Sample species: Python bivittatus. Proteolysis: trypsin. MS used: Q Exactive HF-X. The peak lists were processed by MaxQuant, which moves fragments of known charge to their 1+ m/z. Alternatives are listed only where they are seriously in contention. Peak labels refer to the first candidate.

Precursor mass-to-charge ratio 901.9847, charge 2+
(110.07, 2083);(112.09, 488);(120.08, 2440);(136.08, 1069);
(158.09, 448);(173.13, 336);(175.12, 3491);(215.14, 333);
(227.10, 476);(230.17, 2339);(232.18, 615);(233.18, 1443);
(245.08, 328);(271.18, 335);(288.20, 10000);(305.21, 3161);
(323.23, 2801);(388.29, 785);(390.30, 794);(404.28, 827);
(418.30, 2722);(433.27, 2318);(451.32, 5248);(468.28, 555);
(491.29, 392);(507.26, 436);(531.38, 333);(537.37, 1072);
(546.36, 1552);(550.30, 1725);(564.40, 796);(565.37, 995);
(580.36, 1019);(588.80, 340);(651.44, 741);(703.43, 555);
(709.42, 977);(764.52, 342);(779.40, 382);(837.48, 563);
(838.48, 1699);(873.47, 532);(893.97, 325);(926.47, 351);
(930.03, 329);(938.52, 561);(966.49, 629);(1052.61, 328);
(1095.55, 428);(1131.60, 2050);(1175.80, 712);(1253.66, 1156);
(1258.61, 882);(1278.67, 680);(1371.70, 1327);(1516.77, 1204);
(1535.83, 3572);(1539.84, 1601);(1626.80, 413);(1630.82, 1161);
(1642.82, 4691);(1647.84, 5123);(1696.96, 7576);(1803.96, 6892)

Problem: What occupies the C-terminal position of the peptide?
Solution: It is arginine (R).

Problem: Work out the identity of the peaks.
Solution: 175.12 -> y1+ +R | 288.20 -> y2+ +I | 550.30 -> y4+ +FD | 966.49 -> y8+ | 433.27 -> b1+ +[TMTpro]-Q | 546.36 -> b2+ +L | 709.42 -> b3+ +Y | 837.48 -> b4+ +Q | 938.52 -> b5+ +T | 1253.66 -> b8+ +LSD | 158.09 -> y1-NH3+ | 271.18 -> y2-NH3+ | 112.09 -> immonium R-NH3 | 120.08 -> immonium F | 136.08 -> immonium Y | 305.21 -> cleaved tag

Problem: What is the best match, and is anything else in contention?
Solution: [TMTpro]-QLYQTLSDFDIR
Probability: 99%

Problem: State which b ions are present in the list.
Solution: b1, b2, b3, b4, b5 and b8.

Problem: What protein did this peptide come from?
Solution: Casein kinase II subunit alpha-like (LOC103065528, A0A9F5JBU2), residues 123 to 134.

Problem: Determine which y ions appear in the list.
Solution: y1, y2, y4 and y8.